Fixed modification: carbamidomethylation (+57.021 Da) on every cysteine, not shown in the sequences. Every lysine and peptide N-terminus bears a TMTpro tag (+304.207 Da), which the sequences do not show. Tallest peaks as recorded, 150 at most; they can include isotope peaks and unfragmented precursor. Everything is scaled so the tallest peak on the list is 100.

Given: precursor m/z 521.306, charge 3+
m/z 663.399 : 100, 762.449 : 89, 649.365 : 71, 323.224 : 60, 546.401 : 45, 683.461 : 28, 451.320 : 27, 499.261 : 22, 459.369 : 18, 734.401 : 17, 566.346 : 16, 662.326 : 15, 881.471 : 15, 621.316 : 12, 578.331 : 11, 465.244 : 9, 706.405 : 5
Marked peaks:
451.320 y1
465.244 b1
566.346 y2
578.331 b2
649.365 b3
663.399 y3
762.449 b4
Possible sequences:
  CLAIHPDK	almost certain, 99%
Mods: only the fixed ones; Elemental formula: C57[13C]14H118N14[15N]4O18S; Calculated mass: 1560.8943 Da; Explained intensity: 58%; Protein match: Echinoderm microtubule-associated protein-like 4 (EML4, Q9HC35); Organism: Homo sapiens; Neutral mass: 1560.896 Da

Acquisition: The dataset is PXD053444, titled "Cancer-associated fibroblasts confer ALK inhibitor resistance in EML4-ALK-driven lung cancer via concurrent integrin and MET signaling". This one is from Homo sapiens. The study asks how cancer-associated fibroblasts make EML4-ALK-driven non-small cell lung cancer cells resistant to ALK kinase inhibitors. Cell-type-specific labelling with amino acid precursors (CTAP) was combined with TMTpro 16-plex expression proteomics to compare cancer cells in monoculture and in coculture with fibroblasts, treated with vehicle (DMSO) or an ALK inhibitor, with 4 replicates each. All runs here are high-pH fractions of one multiplexed pool. Conditions of this sample: run type: fraction series; extract: whole proteome (no phospho-enrichment); tmt channels: vehicle (DMSO) or ALK inhibitor (AL1), monoculture or coculture with fibroblasts, 4 replicates each; fraction: 18. Proteolytic enzyme: trypsin. Spectra were acquired on Q Exactive.